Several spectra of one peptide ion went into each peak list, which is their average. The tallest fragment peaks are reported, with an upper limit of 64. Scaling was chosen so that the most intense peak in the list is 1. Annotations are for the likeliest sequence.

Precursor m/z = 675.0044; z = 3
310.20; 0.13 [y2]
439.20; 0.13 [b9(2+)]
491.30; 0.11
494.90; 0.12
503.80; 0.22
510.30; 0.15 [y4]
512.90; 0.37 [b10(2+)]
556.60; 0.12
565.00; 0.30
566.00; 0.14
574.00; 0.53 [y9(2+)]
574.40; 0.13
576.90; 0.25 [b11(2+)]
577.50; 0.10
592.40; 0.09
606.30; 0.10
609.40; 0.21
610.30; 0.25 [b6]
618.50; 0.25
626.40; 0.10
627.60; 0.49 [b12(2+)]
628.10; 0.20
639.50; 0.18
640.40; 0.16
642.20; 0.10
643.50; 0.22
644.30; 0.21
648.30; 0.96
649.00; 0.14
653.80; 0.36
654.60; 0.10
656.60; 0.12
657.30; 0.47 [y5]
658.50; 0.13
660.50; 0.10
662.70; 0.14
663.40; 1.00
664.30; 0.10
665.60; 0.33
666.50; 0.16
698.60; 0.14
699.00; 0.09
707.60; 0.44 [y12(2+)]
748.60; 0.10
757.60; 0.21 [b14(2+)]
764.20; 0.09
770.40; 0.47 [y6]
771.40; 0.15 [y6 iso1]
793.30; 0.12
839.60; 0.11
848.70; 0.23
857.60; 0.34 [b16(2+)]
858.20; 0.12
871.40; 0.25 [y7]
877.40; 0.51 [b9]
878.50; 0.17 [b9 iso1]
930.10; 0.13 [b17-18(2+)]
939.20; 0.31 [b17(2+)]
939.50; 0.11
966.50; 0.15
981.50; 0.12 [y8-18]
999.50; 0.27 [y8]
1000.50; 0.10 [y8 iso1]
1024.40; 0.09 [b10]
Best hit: GIQHSSPGIM[Oxidation]QTIM[Oxidation]SIYK (confidence 99%)
Mods: oxidation on M10 and oxidation on M14; Molecular formula: C87H143N23O28S2; Calculated mass: 2021.9914 Da; Explained intensity: 44%; Cleavages seen: 9 of 17; Species: Schizosaccharomyces pombe

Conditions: Taxon: Schizosaccharomyces pombe. MS/MS fragmentation: CID. MS2 resolution: low (0.5 m/z tolerance).